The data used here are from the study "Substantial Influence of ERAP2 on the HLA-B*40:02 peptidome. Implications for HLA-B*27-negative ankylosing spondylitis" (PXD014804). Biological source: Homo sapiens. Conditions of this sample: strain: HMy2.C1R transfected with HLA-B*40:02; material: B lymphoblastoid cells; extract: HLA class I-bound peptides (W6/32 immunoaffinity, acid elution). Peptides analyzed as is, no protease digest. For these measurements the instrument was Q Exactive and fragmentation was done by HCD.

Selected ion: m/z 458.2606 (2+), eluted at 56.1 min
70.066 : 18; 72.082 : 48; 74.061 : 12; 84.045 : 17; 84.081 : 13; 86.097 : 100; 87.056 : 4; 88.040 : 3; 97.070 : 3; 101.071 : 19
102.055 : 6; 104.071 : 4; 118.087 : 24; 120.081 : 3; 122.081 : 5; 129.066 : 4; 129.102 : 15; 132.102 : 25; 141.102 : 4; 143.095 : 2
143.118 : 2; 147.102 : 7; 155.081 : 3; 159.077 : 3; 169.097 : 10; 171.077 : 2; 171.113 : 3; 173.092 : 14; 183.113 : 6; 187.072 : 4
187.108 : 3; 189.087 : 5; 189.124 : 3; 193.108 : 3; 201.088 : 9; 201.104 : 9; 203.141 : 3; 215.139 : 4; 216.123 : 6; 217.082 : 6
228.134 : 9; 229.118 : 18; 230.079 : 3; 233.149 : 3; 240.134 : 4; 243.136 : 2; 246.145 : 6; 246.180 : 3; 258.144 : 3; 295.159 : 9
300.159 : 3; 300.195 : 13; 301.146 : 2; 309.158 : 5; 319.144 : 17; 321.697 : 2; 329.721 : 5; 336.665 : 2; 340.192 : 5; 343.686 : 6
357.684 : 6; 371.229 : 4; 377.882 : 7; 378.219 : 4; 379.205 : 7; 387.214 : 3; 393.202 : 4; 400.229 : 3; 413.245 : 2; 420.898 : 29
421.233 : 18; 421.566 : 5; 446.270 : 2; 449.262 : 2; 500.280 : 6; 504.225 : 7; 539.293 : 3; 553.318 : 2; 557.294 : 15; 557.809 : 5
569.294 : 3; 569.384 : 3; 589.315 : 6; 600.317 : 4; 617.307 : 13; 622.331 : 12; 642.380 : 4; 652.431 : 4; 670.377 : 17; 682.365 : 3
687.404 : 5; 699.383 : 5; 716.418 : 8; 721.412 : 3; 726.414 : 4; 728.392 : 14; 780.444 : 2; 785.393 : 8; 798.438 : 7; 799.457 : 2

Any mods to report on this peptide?
No, nothing to report.

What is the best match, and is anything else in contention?
#1 KELEGLQV (99%)

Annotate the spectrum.
ion	m/z
y1	118.087
y2	246.145
b2	258.144
b3	371.229
b5	557.294
b6	670.377
b7	798.438
y2-H2O	228.134
y2-NH3	229.118
b2-H2O	240.134
a6	642.380
int LEG	300.159
Imm-V	72.082
Imm-E-H2O	84.045
Imm-K-NH3	84.081
Imm-L/I	86.097
Imm-Q	101.071
Imm-E	102.055

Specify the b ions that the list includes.
b2, b3, b5, b6 and b7.

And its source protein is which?
Alpha-taxilin (TXLNA, P40222), residues 455 to 462.

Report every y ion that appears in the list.
y1 and y2.